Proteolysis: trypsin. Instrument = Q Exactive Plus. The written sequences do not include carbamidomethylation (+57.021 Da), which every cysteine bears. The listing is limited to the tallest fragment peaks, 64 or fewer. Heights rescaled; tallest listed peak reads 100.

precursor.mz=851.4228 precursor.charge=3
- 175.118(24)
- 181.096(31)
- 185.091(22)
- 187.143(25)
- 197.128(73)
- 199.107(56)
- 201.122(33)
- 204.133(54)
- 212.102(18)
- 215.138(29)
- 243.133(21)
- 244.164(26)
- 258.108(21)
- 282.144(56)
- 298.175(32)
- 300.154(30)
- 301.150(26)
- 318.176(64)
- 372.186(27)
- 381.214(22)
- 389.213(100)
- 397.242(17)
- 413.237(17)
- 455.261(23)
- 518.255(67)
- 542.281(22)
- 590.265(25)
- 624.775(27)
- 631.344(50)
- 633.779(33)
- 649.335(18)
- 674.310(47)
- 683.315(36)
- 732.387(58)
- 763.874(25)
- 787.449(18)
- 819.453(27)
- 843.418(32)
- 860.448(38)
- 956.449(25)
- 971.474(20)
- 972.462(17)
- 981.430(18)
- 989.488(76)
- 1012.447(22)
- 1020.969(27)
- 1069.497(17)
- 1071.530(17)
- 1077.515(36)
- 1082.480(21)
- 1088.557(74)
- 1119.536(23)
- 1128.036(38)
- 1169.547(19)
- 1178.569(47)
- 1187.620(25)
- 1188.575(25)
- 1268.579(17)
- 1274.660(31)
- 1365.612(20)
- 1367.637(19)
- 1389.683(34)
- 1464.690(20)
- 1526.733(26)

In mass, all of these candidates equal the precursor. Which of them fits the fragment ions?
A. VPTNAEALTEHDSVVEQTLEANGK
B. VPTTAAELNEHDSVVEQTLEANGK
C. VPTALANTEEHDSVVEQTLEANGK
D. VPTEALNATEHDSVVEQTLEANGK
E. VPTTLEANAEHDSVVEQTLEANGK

Answer: E (VPTTLEANAEHDSVVEQTLEANGK).

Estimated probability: 0.99
Matched peaks:
181.096: internal PT-H2O
187.143: internal TL-CO
197.128: b2
199.107: internal PT
204.133: y2
215.138: internal TL
243.133: internal LE
258.108: internal EQ
282.144: internal PTT-H2O
298.175: b3
300.154: internal PTT
301.150: y3-NH3
318.176: y3
372.186: y4-NH3
381.214: b4-H2O
389.213: y4
413.237: internal PTTL
518.255: y5
542.281: internal PTTLE
631.344: y6
674.310: b13-H2O++
683.315: b13++
732.387: y7
763.874: y14++
843.418: y8-NH3
860.448: y8
956.449: y18++
971.474: y9-H2O
972.462: y9-NH3
989.488: y9
1020.969: y19++
1071.530: y10-NH3
1077.515: y20++
1088.557: y10
1119.536: y21-NH3++
1128.036: y21++
1169.547: y22-H2O++
1178.569: y22++
1187.620: y11
1274.660: y12
1365.612: b13
1389.683: y13
1464.690: b14
1526.733: y14